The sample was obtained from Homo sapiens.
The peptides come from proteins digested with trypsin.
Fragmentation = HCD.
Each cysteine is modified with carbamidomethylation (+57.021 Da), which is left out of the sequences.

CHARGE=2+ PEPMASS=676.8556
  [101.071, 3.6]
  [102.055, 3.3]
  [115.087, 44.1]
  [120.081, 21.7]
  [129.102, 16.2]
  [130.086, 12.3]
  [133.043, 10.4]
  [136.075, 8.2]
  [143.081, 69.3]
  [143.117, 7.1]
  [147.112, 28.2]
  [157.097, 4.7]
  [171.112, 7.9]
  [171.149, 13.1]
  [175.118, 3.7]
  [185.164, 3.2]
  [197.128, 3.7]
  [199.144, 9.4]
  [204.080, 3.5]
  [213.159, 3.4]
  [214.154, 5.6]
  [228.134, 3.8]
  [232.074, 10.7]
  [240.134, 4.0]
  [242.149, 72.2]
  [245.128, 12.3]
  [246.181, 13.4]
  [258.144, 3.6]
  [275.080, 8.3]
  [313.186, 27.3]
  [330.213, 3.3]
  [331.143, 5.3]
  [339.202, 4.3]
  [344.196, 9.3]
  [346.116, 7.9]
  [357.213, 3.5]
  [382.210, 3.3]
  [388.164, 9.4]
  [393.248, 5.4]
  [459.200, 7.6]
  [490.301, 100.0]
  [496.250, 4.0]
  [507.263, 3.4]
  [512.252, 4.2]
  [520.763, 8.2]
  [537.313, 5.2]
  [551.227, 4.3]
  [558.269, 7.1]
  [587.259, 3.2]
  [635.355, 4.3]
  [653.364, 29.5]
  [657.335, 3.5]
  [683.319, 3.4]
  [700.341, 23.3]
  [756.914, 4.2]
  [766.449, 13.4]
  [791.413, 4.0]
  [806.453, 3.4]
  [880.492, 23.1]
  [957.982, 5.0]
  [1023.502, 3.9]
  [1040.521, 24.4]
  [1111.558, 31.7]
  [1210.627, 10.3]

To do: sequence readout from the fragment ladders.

The precursor, m/z 676.8556 with charge state 2+, has neutral mass 1351.697 Da.

Beginning at water plus a proton (19.018), read the y ions from the C-terminus:
y1 147.112: +128.094 = K
y2 246.181: +99.069 = V
y3 393.248: +147.067 = F
y4 490.301: +97.053 = P
y5 653.364: +163.063 = Y
y6 766.449: +113.085 = L/I
y7 880.492: +114.043 = N
y8 1040.521: +160.029 = C(+57.02)
y9 1111.558: +71.037 = A
y10 1210.627: +99.069 = V
Gap from the last y ion to MH+: 142.08 = perhaps A + A

b ions in order from the N-terminus, measured from a proton (1.007):
b? 143.081: +142.074 = perhaps A + A
b? 242.149: +99.068 = V
b? 313.186: +71.037 = A
b? 587.259: +274.073 = possibly C(+57.02) + N
b? 700.341: +113.082 = L/I

Together the steps give [142.074]VACNLYPFVK, with each open stretch written as its mass. Leu and Ile weigh the same, so both are written L.

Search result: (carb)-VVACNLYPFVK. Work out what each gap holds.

Gap 142.074 -> (carb)-V (142.074)
Its calculated mass is 1351.696 Da, and the precursor gives 1351.697.

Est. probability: 99%
Identified fragments:
- a1, 115.087
- immonium F, 120.081
- y1-H2O, 129.102
- y1-NH3, 130.086
- immonium C(cam), 133.043
- immonium Y, 136.075
- b1, 143.081
- int. VA-CO, 143.117
- y1, 147.112
- int. VA, 171.112
- int. AC-CO, 204.080
- a2, 214.154
- int. NL, 228.134
- int. AC, 232.074
- b2, 242.149
- int. PF, 245.128
- y2, 246.181
- int. CN, 275.080
- b3, 313.186
- int. VAC, 331.143
- int. PFV, 344.196
- int. ACN, 346.116
- int. CNL, 388.164
- y3, 393.248
- int. ACNL, 459.200
- y4, 490.301
- int. YPFV, 507.263
- y8-NH3++, 512.252
- y8++, 520.763
- int. CNLY, 551.227
- b5, 587.259
- y5, 653.364
- b6-NH3, 683.319
- b6, 700.341
- y6, 766.449
- y7, 880.492
- y8-NH3, 1023.502
- y8, 1040.521
- y9, 1111.558
- y10, 1210.627